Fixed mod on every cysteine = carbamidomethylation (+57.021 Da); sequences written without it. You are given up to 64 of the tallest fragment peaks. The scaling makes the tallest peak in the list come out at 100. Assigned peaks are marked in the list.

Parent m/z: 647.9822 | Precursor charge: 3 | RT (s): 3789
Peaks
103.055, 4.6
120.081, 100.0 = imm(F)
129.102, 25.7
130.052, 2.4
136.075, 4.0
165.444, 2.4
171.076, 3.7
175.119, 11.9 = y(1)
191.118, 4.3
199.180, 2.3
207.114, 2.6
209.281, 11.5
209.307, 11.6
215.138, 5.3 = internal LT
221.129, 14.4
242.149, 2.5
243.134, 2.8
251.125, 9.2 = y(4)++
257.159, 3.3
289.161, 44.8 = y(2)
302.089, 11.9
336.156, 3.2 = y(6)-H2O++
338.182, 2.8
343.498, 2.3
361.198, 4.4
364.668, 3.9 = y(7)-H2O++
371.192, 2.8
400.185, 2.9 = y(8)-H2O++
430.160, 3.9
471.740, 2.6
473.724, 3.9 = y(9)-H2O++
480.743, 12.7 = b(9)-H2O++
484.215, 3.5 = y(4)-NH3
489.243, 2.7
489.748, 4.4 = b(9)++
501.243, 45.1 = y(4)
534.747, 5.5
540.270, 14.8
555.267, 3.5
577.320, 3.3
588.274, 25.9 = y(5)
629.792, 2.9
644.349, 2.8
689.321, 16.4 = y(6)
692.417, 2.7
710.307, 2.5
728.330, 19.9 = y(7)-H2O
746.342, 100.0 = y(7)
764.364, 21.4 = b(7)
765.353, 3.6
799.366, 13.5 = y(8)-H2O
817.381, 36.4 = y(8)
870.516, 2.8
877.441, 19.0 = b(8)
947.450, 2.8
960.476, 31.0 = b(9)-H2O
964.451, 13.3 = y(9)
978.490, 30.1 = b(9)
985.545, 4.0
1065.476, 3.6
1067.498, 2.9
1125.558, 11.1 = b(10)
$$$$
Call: KSFTENGLTFAGTSPDNR - near certain, 99%
PTMs: none | Molecular formula: C83H128N24O30 | Monoisotopic mass: 1940.9228 Da | Precursor error: +1.0 ppm | Intensity explained: 76% | Bond coverage: 10 of 17 | Protein: CTP synthase (pyrG, A0A3S6QNI2) | Protein's organism: Liquorilactobacillus hordei | Order not shown by the fragments: K1-G7, P15-D16

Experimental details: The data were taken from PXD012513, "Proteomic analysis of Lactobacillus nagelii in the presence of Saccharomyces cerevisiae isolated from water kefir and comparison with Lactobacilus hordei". Sample details: organism: Liquorilactobacillus hordei; strain: TMW 1.1822; material: whole culture cells; treatment: none (single culture); time: 10 hour; medium: water kefir medium. Digestion of the proteins employed trypsin. Instrument used: Q Exactive HF. Fragmentation used: HCD.